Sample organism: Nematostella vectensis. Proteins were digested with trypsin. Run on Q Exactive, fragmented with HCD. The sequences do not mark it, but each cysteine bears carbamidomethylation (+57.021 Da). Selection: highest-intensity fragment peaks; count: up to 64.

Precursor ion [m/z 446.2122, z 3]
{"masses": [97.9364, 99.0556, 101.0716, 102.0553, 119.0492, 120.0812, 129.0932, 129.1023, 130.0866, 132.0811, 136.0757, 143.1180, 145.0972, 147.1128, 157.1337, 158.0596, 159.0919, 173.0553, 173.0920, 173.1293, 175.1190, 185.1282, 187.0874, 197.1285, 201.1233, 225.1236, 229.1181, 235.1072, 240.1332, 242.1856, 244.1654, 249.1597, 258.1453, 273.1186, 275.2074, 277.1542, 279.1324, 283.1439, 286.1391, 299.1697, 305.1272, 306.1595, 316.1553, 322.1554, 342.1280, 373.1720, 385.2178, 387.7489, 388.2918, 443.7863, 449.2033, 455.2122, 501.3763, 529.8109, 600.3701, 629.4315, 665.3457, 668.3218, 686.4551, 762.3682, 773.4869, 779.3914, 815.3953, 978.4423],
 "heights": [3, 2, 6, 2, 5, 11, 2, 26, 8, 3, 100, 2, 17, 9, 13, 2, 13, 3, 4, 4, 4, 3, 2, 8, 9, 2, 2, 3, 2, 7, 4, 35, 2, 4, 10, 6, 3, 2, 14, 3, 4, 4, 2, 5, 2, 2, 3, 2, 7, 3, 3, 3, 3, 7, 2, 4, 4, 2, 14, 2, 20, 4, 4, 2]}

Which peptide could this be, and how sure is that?
- TAWYFDDKYK: high

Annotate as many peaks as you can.
| m/z | ion |
|---|---|
| 147.11 | y1+ |
| 277.15 | y4++ |
| 668.32 | y5+ |
| 815.40 | y6+ |
| 978.44 | y7+ |
| 173.09 | b2+ |
| 129.10 | y1-H2O+ |
| 130.09 | y1-NH3+ |
| 145.10 | a2+ |
| 120.08 | immonium F |
| 136.08 | immonium Y |
| 159.09 | immonium W |

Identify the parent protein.
Eukaryotic translation initiation factor 2 subunit 1 (NEMVEDRAFT_v1g185797, A7S534), residues 132 to 141 (other genes whose proteins hold it: 1).

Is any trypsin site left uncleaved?
1 found, after K8.